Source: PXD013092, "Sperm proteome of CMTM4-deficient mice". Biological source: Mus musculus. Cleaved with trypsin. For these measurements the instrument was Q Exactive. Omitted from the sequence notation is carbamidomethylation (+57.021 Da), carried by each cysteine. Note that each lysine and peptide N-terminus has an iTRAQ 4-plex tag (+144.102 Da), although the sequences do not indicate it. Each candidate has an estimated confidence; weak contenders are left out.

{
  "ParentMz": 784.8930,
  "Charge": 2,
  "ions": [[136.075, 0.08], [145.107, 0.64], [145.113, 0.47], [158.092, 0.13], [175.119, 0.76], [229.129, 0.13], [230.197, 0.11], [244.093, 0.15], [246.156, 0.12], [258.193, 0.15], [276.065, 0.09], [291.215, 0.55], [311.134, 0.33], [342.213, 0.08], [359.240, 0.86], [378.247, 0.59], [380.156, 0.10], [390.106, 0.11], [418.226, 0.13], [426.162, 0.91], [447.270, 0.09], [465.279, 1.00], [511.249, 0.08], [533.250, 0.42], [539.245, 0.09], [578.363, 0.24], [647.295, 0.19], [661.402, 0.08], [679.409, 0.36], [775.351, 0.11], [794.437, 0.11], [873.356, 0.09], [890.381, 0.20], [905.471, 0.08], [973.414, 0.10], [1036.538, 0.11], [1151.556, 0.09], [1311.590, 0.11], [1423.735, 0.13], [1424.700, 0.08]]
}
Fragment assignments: {"291.215": "y1", "378.247": "y2", "465.279": "y3", "578.363": "y4", "679.409": "y5", "794.437": "y6", "1036.538": "y8", "1151.556": "y9", "1311.590": "y10", "258.193": "b1", "418.226": "b2", "533.250": "b3", "647.295": "b4", "775.351": "b5", "890.381": "b6", "447.270": "y3-H2O", "661.402": "y5-H2O", "905.471": "y7-NH3", "873.356": "b6-NH3", "973.414": "b7-H2O", "230.197": "a1", "244.093": "int. QD", "276.065": "int. CD", "390.106": "int. CDN"}
Proposed sequence: ICDNQDTISSK
How sure: secure
Modified residues: only the fixed ones
Molecular formula: C58[13C]6H109N17[15N]2O24S
Mass error: -2.6 ppm
Bond coverage: 10 of 10
From protein: Albumin (ALB, P02769)
Protein positions: 287-297
Stretches of unproven order: none